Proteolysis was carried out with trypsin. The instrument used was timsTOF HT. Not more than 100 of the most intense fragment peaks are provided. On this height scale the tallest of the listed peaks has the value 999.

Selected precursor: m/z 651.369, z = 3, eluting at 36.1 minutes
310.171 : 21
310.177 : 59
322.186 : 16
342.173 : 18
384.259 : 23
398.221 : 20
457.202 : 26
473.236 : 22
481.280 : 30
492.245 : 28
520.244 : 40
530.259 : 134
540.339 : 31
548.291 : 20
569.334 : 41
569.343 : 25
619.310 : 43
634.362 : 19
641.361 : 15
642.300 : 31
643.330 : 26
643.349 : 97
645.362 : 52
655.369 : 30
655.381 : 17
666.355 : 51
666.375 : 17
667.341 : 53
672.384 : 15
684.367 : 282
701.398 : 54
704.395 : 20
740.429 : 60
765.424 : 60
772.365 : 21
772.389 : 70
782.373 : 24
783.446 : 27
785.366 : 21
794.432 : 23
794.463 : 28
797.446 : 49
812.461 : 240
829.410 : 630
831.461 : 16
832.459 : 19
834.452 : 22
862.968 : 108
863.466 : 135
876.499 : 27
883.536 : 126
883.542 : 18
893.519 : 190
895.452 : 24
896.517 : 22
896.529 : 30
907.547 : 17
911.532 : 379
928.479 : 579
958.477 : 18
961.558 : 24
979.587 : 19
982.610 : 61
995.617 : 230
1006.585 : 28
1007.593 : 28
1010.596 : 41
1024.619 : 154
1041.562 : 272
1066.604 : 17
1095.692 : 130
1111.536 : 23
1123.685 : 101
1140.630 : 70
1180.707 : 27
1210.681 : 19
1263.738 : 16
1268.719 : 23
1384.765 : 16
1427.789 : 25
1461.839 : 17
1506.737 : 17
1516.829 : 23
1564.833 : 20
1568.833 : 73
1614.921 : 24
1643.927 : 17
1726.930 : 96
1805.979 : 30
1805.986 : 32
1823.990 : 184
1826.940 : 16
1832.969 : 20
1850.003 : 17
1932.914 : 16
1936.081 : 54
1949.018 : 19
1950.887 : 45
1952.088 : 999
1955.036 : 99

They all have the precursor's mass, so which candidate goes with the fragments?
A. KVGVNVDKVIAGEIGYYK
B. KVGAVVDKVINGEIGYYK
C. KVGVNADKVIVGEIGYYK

Option C. Number of matched b and y ions: 16 for A, 14 for B and 25 for C.

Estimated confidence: near certain
Peak assignments:
ion	m/z
y2	310.18
b4	384.26
b8-17^2+	398.22
y3	473.24
b5-17	481.28
y4	530.26
b6	569.34
y5	643.35
parent-18^3+	645.36
b13^2+	655.38
b7-18	666.36
b7-17	667.34
b7	684.37
b15^2+	740.43
y6	772.39
b8	812.46
y7	829.41
y15^2+	834.45
y16^2+	862.97
y16^2+ isotope	863.47
a9	883.54
b9-18	893.52
b9	911.53
y8	928.48
b10-17	1007.59
b10	1024.62
y9	1041.56
a11	1095.69
b11	1123.69
y10	1140.63
b12	1180.71
y11	1268.72
b15-18	1461.84
y14	1568.83
b17	1805.98
y17	1823.99
parent	1952.09